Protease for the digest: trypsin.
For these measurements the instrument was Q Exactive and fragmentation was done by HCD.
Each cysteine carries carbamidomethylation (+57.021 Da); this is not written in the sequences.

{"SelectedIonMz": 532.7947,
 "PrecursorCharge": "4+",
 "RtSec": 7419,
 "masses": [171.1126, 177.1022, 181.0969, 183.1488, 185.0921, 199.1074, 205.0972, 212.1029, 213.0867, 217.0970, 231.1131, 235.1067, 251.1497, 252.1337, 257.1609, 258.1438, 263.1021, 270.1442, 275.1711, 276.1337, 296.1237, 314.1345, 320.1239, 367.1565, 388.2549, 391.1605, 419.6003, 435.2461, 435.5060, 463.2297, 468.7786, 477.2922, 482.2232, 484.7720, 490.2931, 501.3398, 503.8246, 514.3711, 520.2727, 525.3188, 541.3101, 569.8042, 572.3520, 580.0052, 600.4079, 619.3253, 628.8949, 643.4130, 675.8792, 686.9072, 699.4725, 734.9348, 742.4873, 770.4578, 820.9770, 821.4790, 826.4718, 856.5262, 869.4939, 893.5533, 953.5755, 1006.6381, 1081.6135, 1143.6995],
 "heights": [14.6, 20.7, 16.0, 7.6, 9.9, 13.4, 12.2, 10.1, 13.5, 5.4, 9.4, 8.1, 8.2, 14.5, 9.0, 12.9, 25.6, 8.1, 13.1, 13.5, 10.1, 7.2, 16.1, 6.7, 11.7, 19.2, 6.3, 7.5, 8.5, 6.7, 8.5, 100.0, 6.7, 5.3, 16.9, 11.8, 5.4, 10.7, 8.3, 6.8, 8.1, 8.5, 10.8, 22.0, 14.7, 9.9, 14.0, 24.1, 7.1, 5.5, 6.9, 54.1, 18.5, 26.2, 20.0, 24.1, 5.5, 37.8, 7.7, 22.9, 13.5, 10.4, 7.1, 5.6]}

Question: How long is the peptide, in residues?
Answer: Number of residues: 20.

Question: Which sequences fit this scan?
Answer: AGFDPTAPDLHLGHVVLLQK
Estimated confidence: 0.99
Could also be: none in contention

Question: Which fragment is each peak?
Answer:
y(13)++	734.9348
y(14)++	770.4578
y(15)++ iso1	821.4790
y(8)	893.5533
y(16)+++	580.0052
y(15)++	820.9770
b(4)	391.1605
y(13)+++	490.2931
GFD internal	320.1239
y(5)	600.4079
PTA-H2O internal	252.1337
y(11)++	628.8949
b(3)	276.1337
y(2)	275.1711
y(2)-NH3	258.1438
y(4)	501.3398
y(3)	388.2549
y(10)++	572.3520
y(9)	1006.6381
DPT-H2O internal	296.1237
y(2)-H2O	257.1609
PTA internal	270.1442
DPT internal	314.1345
y(6)	699.4725
PTAPD internal	482.2232
PDLH internal	463.2297
y(11)+++	419.6003
y(10)	1143.6995
y(9)++	503.8246

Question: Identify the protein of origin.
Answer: Tyrosine--tRNA ligase (tyrS, O67632), residues 37 to 56.

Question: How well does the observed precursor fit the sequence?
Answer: Computed m/z 532.7942, giving +0.9 ppm error.

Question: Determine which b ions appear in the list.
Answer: b3 and b4.

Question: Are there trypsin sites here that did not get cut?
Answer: No site was missed.